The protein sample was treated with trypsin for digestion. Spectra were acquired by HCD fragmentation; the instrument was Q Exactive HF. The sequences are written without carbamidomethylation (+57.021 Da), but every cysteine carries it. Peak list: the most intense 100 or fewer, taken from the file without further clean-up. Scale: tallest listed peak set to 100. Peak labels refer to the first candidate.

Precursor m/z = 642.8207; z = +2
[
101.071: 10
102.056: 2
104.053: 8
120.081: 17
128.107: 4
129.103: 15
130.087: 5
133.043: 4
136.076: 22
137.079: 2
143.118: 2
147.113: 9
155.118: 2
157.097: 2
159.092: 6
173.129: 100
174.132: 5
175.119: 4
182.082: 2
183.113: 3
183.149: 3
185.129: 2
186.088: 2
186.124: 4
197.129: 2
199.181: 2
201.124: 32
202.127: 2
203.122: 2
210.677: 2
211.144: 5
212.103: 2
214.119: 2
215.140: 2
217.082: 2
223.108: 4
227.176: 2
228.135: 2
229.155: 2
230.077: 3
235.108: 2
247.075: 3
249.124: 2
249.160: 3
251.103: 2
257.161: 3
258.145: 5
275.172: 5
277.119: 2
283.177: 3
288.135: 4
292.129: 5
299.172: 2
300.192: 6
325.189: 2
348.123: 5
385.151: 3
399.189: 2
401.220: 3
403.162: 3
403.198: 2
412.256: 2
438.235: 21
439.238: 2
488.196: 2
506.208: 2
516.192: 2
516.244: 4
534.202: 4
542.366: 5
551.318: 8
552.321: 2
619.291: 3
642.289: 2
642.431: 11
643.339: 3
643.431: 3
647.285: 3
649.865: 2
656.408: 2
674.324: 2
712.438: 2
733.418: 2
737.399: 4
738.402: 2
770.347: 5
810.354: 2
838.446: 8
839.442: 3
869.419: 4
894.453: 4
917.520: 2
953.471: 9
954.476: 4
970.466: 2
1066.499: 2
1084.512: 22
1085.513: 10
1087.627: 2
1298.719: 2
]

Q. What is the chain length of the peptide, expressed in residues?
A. Its length is 10 residues.

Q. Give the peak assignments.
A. 147.113 y1+ +K | 275.172 y2+ +Q | 438.235 y3+ +Y | 551.318 y4+ +I | 737.399 y5+ +W | 838.446 y6+ +T | 953.471 y7+ +D | 1084.512 y8+ +M | 201.124 b2+ +TV | 129.103 y1-H2O+ | 130.087 y1-NH3+ | 257.161 y2-H2O+ | 258.145 y2-NH3+ | 1066.499 y8-H2O+ | 183.113 b2-H2O+ | 173.129 a2+ | 217.082 internal-DT | 247.075 internal-MD | 288.135 internal-TW | 292.129 internal-YQ | 348.123 internal-MDT | 385.151 internal-DTW-H2O | 401.220 internal-TWI | 403.162 internal-DTW | 516.244 internal-DTWI | 534.202 internal-MDTW | 101.071 immonium Q | 104.053 immonium M | 136.076 immonium Y | 159.092 immonium W | 137.079 immonium Y isotope | 174.132 a2+ isotope | 202.127 b2+ isotope | 439.238 y3+ isotope | 552.321 y4+ isotope | 738.402 y5+ isotope | 839.442 y6+ isotope | 954.476 y7+ isotope | 1085.513 y8+ isotope

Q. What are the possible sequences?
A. TVMDTWIYQK
Confidence: 99%